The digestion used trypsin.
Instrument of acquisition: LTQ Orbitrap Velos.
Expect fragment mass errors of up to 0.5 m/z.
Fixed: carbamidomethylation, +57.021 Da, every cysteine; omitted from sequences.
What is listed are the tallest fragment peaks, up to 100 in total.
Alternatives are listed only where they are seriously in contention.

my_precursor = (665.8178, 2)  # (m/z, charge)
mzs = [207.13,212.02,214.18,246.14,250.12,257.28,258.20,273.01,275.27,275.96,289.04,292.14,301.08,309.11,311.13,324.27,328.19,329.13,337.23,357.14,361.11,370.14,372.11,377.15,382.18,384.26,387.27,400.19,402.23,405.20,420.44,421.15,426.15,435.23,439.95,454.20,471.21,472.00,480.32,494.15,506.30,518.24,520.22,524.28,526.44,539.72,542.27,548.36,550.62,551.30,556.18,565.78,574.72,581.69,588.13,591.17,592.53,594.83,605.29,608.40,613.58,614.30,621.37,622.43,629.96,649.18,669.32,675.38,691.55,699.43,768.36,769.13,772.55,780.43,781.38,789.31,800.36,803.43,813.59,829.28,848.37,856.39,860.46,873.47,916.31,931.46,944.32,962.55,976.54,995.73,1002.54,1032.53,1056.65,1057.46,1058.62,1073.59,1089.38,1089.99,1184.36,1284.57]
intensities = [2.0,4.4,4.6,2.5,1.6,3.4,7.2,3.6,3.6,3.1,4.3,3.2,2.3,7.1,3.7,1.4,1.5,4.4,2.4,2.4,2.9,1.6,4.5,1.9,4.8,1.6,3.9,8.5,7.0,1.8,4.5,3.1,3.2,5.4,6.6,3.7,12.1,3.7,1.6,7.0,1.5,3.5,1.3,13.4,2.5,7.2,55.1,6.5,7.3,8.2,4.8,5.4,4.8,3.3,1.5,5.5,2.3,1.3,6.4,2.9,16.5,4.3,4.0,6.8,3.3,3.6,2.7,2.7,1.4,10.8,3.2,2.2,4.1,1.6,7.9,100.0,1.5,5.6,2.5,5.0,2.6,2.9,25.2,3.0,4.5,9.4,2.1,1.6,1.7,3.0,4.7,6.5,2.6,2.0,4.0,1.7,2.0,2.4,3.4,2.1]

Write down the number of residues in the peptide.
The peptide is 14 residues long.

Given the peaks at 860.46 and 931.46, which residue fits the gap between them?
It works out to 71.00, which fits alanine (A) (residue mass 71.04).

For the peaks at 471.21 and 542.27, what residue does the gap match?
Gap 71.06: alanine (A), residue mass 71.04.

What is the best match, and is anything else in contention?
DAAAAAAPAANCTR
Chance of being right: 0.99
Lower-ranked matches: none

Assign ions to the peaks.
y_7+ 789.31
b_7+ 542.27
y_8+ 860.46
b_7-H2O+ 524.28
b_6+ 471.21
y_9+ 931.46
b_5+ 400.19
b_10+ 781.38
b_5-H2O+ 382.18
y_10+ 1002.54
a_5+ 372.11
b_4+ 329.13
b_4-H2O+ 311.13
y_6-NH3+ 675.38
a_4+ 301.08

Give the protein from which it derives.
Hypothetical_protein_conserved (LDBPK_313160, A0A3S7X4Y5), residues 27 to 40.

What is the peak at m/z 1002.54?
That peak, m/z 1002.54, is y_10+: the last 10 residues (AAAPAANCTR), charge 1+.